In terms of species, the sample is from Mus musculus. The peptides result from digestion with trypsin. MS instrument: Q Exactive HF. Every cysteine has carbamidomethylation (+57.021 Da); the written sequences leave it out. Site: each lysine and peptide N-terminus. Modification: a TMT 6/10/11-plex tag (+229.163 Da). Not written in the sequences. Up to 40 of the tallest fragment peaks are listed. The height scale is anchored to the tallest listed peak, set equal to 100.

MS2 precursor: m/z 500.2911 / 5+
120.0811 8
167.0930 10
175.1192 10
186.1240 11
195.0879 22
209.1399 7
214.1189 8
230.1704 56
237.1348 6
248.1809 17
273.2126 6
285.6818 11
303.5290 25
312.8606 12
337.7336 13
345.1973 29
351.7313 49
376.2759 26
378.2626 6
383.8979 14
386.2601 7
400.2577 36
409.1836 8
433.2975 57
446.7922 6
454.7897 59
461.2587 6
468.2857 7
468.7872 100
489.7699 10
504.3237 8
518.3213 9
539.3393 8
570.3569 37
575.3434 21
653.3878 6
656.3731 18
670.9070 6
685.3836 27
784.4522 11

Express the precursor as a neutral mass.
2496.419 Da, the result of (m/z minus 1.00728) times 5.

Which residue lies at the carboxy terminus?
K (lysine).

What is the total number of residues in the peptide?
It has 17 residues.

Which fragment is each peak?
376.2759: y1; 433.2975: y2; 570.3569: y3; 285.6818: y3(2+); 685.3836: y4; 784.4522: y5; 461.2587: y6(2+); 489.7699: y7(2+); 345.1973: b1; 351.7313: b2(2+); 400.2577: b3(2+); 468.7872: b4(2+); 312.8606: b4(3+); 518.3213: b5(2+); 575.3434: b6(2+); 383.8979: b6(3+); 653.3878: b8(2+); 167.0930: internal GH-CO; 186.1240: internal VN-CO; 195.0879: internal GH; 209.1399: internal HV-CO; 214.1189: internal VN; 237.1348: internal HV; 409.1836: internal GHVD; 230.1704: whole tag

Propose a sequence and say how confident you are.
DKPHVNVGTIGHVDHGK
ID confidence: 99%

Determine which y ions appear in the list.
y1, y2, y3, y4, y5, y6 and y7.

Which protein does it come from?
Elongation factor Tu, mitochondrial (Tufm, Q8BFR5), residues 54 to 70.

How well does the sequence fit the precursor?
Calculated m/z 500.2907 implies an error of +0.9 ppm.

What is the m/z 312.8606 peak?
m/z 312.8606 is identified as b4(3+), representing the first 4 residues (DKPH), charge 3+.